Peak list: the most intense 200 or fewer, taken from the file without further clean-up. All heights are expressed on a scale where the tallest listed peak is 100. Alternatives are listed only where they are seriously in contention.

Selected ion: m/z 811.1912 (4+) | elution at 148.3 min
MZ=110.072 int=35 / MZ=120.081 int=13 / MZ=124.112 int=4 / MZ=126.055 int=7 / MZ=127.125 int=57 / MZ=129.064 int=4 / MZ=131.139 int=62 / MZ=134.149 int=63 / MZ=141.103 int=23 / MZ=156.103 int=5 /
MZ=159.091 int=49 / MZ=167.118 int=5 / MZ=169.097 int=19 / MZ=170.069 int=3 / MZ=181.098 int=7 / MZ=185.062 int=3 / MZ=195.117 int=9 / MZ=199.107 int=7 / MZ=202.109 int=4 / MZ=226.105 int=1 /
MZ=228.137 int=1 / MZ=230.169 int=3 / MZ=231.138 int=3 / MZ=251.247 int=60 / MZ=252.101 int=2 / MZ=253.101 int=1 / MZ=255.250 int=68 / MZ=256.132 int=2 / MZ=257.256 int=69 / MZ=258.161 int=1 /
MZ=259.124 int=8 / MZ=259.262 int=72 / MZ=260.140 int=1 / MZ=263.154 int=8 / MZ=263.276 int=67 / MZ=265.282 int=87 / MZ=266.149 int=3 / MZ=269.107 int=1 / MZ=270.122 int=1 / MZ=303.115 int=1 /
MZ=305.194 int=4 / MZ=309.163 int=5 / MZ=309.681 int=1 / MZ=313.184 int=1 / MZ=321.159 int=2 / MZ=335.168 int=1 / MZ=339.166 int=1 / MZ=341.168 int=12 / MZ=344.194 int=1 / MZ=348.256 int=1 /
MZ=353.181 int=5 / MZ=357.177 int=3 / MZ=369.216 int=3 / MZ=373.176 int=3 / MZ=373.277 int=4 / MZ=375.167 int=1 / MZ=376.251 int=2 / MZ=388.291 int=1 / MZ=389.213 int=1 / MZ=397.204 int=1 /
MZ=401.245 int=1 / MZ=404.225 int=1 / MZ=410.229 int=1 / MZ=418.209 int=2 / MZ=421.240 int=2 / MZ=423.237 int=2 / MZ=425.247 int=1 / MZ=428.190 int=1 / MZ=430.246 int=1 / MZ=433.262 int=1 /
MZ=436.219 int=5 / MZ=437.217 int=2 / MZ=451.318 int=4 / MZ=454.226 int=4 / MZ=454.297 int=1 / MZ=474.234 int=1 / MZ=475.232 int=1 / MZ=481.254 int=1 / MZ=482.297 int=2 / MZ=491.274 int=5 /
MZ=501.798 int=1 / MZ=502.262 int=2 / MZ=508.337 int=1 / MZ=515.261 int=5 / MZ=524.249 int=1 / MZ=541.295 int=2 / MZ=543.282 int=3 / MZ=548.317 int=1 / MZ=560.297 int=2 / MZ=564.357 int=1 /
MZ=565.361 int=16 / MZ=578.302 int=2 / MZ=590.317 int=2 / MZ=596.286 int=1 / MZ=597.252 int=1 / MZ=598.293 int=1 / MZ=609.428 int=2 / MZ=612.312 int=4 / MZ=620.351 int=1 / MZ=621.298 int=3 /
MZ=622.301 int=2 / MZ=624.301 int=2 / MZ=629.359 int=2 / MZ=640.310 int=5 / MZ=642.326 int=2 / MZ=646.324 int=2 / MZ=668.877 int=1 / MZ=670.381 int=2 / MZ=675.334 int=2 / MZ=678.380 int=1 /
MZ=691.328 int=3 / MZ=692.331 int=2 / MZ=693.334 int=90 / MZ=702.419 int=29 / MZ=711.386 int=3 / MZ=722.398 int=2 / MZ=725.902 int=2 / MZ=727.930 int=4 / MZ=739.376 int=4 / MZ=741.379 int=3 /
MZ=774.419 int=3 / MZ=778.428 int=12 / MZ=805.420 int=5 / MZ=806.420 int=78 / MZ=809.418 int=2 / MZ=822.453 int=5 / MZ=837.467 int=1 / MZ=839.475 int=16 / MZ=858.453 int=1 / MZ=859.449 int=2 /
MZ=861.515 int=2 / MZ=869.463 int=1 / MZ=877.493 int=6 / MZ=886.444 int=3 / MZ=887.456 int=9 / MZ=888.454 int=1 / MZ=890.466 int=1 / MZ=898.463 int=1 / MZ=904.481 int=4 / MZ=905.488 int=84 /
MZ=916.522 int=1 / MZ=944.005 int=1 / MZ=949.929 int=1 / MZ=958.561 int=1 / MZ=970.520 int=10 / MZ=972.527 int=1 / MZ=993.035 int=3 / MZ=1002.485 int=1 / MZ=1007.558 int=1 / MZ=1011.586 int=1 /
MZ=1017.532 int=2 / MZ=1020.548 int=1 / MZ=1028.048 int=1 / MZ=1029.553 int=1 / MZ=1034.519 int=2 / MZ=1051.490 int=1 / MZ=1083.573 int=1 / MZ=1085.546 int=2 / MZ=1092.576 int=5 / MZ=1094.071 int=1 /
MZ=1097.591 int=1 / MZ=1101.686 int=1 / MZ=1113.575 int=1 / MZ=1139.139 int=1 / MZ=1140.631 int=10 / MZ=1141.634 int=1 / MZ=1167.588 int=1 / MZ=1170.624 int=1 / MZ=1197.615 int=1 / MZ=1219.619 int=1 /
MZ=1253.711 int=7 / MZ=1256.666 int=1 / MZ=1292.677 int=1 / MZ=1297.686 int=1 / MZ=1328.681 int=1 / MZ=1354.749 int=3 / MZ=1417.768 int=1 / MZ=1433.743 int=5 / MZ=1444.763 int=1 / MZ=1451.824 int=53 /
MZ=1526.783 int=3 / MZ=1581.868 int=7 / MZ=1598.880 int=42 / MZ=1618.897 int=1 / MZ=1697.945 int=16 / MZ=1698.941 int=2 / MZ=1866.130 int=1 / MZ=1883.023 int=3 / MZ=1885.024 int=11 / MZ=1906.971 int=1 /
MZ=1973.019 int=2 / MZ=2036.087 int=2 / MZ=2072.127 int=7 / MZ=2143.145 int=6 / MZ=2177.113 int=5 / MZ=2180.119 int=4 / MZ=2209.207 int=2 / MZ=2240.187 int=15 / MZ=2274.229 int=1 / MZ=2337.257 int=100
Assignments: 2337.257 is y18 | 693.334 is b4 | 905.488 is b6 | 806.420 is b5 | 134.149 is tag reporter | 131.139 is tag reporter | 127.125 is tag reporter | 1451.824 is y10 | 159.091 is imm. W | 1598.880 is y11 | 110.072 is imm. H | 702.419 is y3 | 141.103 is int. PA-CO | 169.097 is int. PA | 565.361 is y2 | 839.475 is y4 | 1697.945 is y12 | 2240.187 is y17 | 120.081 is imm. F | 778.428 is a5 | 970.520 is y5 | 1140.631 is y7 | 181.098 is int. PT-H2O | 1253.711 is y8 | 199.107 is int. PT | 1581.868 is y11-NH3 | 2072.127 is y15 | 2143.145 is y16 | 877.493 is a6 | 640.310 is int. PPASTW | 491.274 is b2 | 1433.743 is y23 2+ | 822.453 is y4-NH3 | 353.181 is int. PPAS | 451.318 is y1 | 454.226 is int. PPAST | 357.177 is int. PAST | 993.035 is y14 2+ | 1526.783 is b12-H2O | 266.149 is int. PPA | 1354.749 is y9 | 642.326 is int. PASTWV | 578.302 is b3 | 482.297 is int. PTLGI | 376.251 is b1 | 675.334 is b4-H2O | 1698.941 is y12 iso1 | 560.297 is b3-H2O | 668.877 is y9-H2O 2+ | 474.234 is int. STWV | 269.107 is int. MH | 375.167 is int. STW | 344.194 is int. VFP | 1028.048 is y15-NH3 2+ | 1141.634 is y7 iso1 | 1170.624 is b9 | 348.256 is a1
Leading candidate: [TMTpro]-ADSDIVPPASTWVFPTLGIMHHNK[TMTpro]
How sure: firm, 99%
Lower-ranked matches: none in contention
Chemical formula: C136[13C]14H231N33[15N]4O40S
Monoisotopic mass: 3240.7251 Da
Precursor mass error: +3.3 ppm
Matched intensity: 58%
Cleavages seen: 21 of 23
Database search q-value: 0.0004
Neutral mass: 3240.736 Da
Peptide ends: one end was not made by the enzyme
Order taken from the database: T11-W12, G18-I19

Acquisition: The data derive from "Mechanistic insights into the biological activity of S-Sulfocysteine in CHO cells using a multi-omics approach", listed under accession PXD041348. The sample analysed here came from Cricetulus griseus. Sample details: run type: fraction series; strain: CHO-K1 GS; material: cells; extract: tryptic peptides, high pH reversed-phase fraction; fraction: fraction 4. The protease used was trypsin. Data acquired on timsTOF Pro.